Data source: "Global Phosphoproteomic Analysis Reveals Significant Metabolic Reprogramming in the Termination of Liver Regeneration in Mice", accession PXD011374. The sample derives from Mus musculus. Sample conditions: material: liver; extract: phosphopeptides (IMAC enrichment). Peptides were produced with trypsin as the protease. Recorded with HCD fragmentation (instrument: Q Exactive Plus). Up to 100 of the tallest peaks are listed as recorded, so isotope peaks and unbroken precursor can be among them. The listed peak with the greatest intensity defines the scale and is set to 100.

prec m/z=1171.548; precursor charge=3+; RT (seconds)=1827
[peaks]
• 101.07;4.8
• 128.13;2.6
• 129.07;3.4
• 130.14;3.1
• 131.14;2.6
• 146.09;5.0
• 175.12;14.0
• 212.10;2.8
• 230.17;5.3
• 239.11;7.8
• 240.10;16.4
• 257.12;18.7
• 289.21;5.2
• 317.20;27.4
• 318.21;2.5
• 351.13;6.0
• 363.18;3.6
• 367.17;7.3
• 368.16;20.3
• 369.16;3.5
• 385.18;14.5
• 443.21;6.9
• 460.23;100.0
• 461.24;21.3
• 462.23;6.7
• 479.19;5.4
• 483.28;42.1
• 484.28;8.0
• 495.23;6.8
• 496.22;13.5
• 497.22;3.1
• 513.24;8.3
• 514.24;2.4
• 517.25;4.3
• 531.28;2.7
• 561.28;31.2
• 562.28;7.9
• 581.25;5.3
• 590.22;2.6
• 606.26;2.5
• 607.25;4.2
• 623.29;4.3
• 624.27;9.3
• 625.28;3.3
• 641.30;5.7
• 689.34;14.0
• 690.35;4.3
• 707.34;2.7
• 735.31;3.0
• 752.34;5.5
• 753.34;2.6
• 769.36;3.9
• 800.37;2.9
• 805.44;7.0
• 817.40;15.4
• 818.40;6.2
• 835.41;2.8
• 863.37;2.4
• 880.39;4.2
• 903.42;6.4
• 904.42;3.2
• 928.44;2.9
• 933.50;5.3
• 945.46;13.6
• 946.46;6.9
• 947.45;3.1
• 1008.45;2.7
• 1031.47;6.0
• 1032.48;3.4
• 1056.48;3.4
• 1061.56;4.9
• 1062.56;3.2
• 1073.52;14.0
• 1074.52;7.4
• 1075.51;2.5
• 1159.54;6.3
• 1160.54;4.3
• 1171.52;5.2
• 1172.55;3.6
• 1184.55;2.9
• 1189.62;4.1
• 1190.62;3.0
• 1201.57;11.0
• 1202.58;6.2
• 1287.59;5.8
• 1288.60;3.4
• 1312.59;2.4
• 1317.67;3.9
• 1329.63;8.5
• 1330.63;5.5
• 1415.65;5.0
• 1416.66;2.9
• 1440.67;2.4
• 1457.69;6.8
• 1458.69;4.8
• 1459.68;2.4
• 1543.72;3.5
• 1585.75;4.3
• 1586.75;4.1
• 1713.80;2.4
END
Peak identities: y1 +R 175.12, y3 +GM 363.18, y4 +P 460.23, y5 +T 561.28, y6 +Q 689.34, y7 +Q 817.40, y8 +Q 945.46, y9 +Q 1073.52, y10 +Q 1201.57, y11 +Q 1329.63, y12 +Q 1457.69, y13 +Q 1585.75, y14 +Q 1713.80, b1 +(tmt)-S 317.20, b3 +PS(ph) 581.25, b6 +PPQ 903.42, b7 +Q 1031.47, b8 +Q 1159.54, b9 +Q 1287.59, b10 +Q 1415.65, b11 +Q 1543.72, y4-NH3 443.21, y7-NH3 800.37, y8-NH3 928.44, y9-NH3 1056.48, y10-NH3 1184.55, y12-NH3 1440.67, b3-H3PO4 483.28, b6-H3PO4 805.44, b7-H3PO4 933.50, b8-H3PO4 1061.56, b9-H3PO4 1189.62, b10-H3PO4 1317.67, a1 289.21, int QQ 257.12, int QQQ 385.18, int QQQQ 513.24, int PPQQQQ 707.34, imm. Q 101.07, cleaved tag 230.17, reporter 128.13, reporter 130.14, reporter 131.14, b1 M+1 318.21, y4 M+1 461.24, b3-H3PO4 M+1 484.28, int QQQQ M+1 514.24, y5 M+1 562.28, y6 M+1 690.35, y7 M+1 818.40, b6 M+1 904.42, y8 M+1 946.46, b7 M+1 1032.48, b8-H3PO4 M+1 1062.56, y9 M+1 1074.52, y9 M+2 1075.51, b8 M+1 1160.54, b9-H3PO4 M+1 1190.62, y10 M+1 1202.58, b9 M+1 1288.60, y11 M+1 1330.63, b10 M+1 1416.66, y12 M+1 1458.69, y12 M+2 1459.68, y13 M+1 1586.75
Sequences that fit: {"(tmt)-SPS(ph)PPQQQQQQQQQQQQQQQQQTPGMR": "99%"}
Mods: a TMT 6/10/11-plex tag on the N-terminus and phosphorylation on S3 | Molecular formula: C136[13C]4H228N48[15N]O53PS | Matched intensity: 75% | Cleavages seen: 21 of 26 | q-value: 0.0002 | Taxon: Mus musculus | Observed mass: 3511.622 Da | Order not fixed by the main ion series: P2-S3, P4-Q6, G25-M26